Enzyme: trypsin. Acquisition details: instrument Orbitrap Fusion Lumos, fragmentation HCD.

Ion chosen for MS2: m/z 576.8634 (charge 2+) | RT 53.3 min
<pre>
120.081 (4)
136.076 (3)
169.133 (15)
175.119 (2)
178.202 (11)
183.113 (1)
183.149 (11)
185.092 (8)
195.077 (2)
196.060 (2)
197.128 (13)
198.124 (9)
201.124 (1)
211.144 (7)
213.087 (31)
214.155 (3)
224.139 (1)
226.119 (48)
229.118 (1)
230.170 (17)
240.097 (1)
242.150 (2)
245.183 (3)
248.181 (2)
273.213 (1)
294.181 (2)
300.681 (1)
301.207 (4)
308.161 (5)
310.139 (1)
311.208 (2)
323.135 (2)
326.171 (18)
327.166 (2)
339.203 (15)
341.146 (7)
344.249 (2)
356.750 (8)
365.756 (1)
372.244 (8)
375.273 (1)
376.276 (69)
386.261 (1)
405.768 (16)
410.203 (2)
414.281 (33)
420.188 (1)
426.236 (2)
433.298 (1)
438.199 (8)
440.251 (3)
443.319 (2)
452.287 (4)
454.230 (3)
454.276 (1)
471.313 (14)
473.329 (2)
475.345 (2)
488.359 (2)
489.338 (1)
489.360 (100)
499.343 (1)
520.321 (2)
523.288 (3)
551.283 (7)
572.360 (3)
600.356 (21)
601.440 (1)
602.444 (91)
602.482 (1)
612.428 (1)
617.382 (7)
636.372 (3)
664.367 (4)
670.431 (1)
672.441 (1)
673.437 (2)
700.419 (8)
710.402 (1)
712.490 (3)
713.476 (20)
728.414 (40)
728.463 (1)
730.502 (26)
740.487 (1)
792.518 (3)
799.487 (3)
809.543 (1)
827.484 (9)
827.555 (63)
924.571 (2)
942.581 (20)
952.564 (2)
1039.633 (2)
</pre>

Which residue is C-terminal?
Residue: lysine (K).

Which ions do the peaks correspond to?
y1 +K(tmt) = 376.276, y2 +L = 489.360, y3 +I = 602.444, y4 +Q = 730.502, y4(2+) = 365.756, y5 +P = 827.555, y5(2+) = 414.281, y6 +D = 942.581, y7 +P = 1039.633, y7(2+) = 520.321, b2 +LP = 211.144, b3 +D = 326.171, b5 +PQ = 551.283, b6 +I = 664.367, y4-H2O = 712.490, y4-NH3 = 713.476, y5-NH3(2+) = 405.768, y6-H2O = 924.571, b3-H2O = 308.161, a2 = 183.149, a5 = 523.288, a6 = 636.372, internal-PD-CO = 185.092, internal-PQ-CO = 198.124, internal-PD = 213.087, internal-QI-CO = 214.155, internal-PQ = 226.119, internal-QI = 242.150, internal-PDP = 310.139, internal-PQI = 339.203, internal-DPQ = 341.146, internal-PDPQ = 438.199, internal-PQIL = 452.287, internal-DPQI = 454.230, tag ion = 230.170

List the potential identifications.
LPDPQILK(tmt)
Estimated confidence: very strong
Not ruled out: none